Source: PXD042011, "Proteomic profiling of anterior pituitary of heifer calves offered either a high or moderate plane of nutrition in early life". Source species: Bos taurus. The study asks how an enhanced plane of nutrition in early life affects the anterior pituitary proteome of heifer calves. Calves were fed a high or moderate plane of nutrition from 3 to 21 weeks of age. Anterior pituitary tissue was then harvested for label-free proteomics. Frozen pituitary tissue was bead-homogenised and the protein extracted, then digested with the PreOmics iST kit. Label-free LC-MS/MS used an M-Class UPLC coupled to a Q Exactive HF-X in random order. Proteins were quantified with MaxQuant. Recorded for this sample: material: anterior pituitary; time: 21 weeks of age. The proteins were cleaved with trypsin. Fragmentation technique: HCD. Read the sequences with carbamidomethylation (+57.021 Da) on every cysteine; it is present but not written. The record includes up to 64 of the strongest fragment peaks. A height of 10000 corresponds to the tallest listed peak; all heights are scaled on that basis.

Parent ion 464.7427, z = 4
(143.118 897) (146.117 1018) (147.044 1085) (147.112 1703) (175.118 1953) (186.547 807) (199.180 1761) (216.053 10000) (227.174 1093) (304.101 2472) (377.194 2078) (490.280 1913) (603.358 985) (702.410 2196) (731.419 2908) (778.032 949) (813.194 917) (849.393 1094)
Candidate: YPDIRDDHIGALLAMR (probable)
Chemical formula: C81H130N24O24S
Theoretical neutral mass: 1854.9411 Da
Precursor mass error: +0.3 ppm
Intensity explained: 27%
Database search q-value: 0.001
Species: Bos taurus
Precursor neutral mass: 1854.942 Da
Residues the ladder does not order: Y1-I9, G10-A11, A14-M15
Ions assigned: 175.118 is y1; 377.194 is y3; 490.280 is y4; 603.358 is y5; 731.419 is y7